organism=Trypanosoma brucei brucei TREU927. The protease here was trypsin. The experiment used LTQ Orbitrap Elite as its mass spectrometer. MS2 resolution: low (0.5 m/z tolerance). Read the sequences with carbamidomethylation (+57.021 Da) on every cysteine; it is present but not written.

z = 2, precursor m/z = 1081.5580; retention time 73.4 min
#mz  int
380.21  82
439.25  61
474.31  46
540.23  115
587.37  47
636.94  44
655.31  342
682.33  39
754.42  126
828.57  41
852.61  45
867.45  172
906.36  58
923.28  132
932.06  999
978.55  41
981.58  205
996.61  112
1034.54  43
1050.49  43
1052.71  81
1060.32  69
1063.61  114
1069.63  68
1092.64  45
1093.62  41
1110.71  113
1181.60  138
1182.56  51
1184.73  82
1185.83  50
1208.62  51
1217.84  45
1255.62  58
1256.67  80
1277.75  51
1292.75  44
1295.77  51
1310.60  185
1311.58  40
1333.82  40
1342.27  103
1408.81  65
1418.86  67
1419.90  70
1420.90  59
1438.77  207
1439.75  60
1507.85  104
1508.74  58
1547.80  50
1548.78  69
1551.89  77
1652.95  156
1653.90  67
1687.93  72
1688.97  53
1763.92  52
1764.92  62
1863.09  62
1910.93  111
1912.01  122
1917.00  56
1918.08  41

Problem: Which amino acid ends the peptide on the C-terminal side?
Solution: Arginine, i.e. R.

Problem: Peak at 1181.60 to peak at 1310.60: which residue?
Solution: Delta = 129.00; match: glutamate (E) (residue mass 129.04).

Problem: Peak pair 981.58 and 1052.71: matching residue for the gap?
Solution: The separation is 71.13, consistent with alanine (A) at residue mass 71.04.

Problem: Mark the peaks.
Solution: 439.25 (y3), 540.23 (y4), 655.31 (y5), 754.42 (y6), 867.45 (y7), 996.61 (y8), 1110.71 (y9), 1181.60 (y10), 1310.60 (y11), 1438.77 (y12), 1551.89 (y13), 1652.95 (y14), 1863.09 (y16), 932.06 (y16++), 852.61 (b8), 981.58 (b9), 1052.71 (b10), 1295.77 (b12), 1408.81 (b13), 1507.85 (b14), 978.55 (y8-H2O), 1092.64 (y9-H2O), 1292.75 (y11-H2O), 923.28 (y16-H2O++), 380.21 (b4-NH3), 1034.54 (b10-H2O), 1277.75 (b12-H2O), 1182.56 (y10 13C), 1311.58 (y11 13C), 1439.75 (y12 13C), 1508.74 (b14 13C), 1653.90 (y14 13C)

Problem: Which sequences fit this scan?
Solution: EAVPITLQEANELVDTYTR
Reliability: 90%

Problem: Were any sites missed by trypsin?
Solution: The peptide contains none.

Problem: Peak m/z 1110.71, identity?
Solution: The m/z 1110.71 peak is y9, meaning the last 9 residues (NELVDTYTR), charge 1+.

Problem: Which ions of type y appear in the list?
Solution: y3, y4, y5, y6, y7, y8, y9, y10, y11, y12, y13, y14 and y16.